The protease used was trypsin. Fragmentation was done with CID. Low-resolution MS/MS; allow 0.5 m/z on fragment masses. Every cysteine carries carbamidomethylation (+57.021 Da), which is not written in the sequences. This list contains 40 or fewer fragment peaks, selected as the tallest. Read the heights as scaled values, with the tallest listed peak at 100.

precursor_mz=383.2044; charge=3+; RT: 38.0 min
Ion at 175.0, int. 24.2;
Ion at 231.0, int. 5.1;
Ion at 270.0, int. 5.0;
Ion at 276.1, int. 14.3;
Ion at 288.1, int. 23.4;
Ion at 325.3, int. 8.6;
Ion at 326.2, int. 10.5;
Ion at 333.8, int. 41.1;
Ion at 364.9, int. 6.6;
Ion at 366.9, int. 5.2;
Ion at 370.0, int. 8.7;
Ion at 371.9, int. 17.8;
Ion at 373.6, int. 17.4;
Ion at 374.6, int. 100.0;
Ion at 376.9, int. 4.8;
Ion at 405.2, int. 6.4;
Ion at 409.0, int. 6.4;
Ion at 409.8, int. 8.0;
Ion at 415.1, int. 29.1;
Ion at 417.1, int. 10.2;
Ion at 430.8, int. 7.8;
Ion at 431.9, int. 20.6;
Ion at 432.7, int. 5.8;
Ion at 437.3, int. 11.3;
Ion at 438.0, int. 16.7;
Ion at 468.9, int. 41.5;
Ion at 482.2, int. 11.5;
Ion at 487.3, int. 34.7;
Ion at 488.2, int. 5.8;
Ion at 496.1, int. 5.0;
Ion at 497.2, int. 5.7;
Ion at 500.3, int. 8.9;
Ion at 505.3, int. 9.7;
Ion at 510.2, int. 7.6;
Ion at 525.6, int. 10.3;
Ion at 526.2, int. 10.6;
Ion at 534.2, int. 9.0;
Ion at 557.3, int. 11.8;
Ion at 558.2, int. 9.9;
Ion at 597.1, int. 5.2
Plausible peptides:
  HHGAQSAALQK (prob. 60%)
  other (prob. 40%)
Explained peaks:
- 373.6: y7++
- 409.0: y8++
- 371.9: b8-H2O++
- 437.3: b9++ or y9++